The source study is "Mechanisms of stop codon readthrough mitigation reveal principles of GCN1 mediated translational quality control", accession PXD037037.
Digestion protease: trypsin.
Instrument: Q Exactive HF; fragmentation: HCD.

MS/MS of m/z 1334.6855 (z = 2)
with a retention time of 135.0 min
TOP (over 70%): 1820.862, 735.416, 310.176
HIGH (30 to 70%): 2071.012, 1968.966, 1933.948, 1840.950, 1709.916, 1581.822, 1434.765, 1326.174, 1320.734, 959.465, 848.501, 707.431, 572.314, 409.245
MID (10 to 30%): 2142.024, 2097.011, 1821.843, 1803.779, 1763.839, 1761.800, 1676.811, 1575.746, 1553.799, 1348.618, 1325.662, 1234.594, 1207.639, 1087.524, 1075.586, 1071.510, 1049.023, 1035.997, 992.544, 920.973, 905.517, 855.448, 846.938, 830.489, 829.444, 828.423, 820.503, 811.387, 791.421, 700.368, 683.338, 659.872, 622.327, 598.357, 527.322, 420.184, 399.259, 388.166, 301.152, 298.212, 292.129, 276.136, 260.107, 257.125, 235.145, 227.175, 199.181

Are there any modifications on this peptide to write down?
No, there is none to report.

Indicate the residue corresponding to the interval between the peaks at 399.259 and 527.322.
Here the gap is 128.063, a match for glutamine (Q) with its residue mass of 128.059.

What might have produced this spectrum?
LLATQAHLGSTNLNFQMQQYVYK, 99%

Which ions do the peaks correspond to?
m/z 199.181: a2+
m/z 227.175: b2+
m/z 257.125: QQ internal
m/z 260.107: QM internal
m/z 276.136: FQ internal
m/z 292.129: QY internal
m/z 298.212: b3+
m/z 301.152: ATQ internal
m/z 310.176: y2+
m/z 388.166: QMQ internal
m/z 399.259: b4+
m/z 409.245: y3+
m/z 420.184: QQY internal
m/z 527.322: b5+
m/z 572.314: y4+
m/z 598.357: b6+
m/z 683.338: y5-NH3+
m/z 700.368: y5+
m/z 735.416: b7+
m/z 791.421: b15++
m/z 811.387: y6-NH3+
m/z 820.503: a8+
m/z 828.423: y6+
m/z 830.489: b8-H2O+
m/z 846.938: b16-NH3++
m/z 848.501: b8+
m/z 855.448: b16++
m/z 905.517: b9+
m/z 920.973: b17++
m/z 959.465: y7+
m/z 992.544: b10+
m/z 1035.997: y17++
m/z 1049.023: b19++
m/z 1071.510: y18++
m/z 1075.586: b11-H2O+
m/z 1087.524: y8+
m/z 1207.639: b12+
m/z 1234.594: y9+
m/z 1320.734: b13+
m/z 1325.662: parent-H2O++
m/z 1326.174: parent-NH3++
m/z 1348.618: y10+
m/z 1434.765: b14+
m/z 1575.746: y12+
m/z 1581.822: b15+
m/z 1676.811: y13+
m/z 1709.916: b16+
m/z 1763.839: y14+
m/z 1820.862: y15+
m/z 1840.950: b17+
m/z 1933.948: y16+
m/z 1968.966: b18+
m/z 2071.012: y17+
m/z 2142.024: y18+

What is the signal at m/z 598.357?
The ion b6+ accounts for m/z 598.357: the first 6 residues (LLATQA), charge 1+.

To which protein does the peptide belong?
Small ribosomal subunit protein uS2 (rps-0, P46769, Caenorhabditis elegans), residues 18 to 40.

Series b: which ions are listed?
b2, b3, b4, b5, b6, b7, b8, b9, b10, b12, b13, b14, b15, b16, b17, b18 and b19.

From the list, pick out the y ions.
y2, y3, y4, y5, y6, y7, y8, y9, y10, y12, y13, y14, y15, y16, y17 and y18.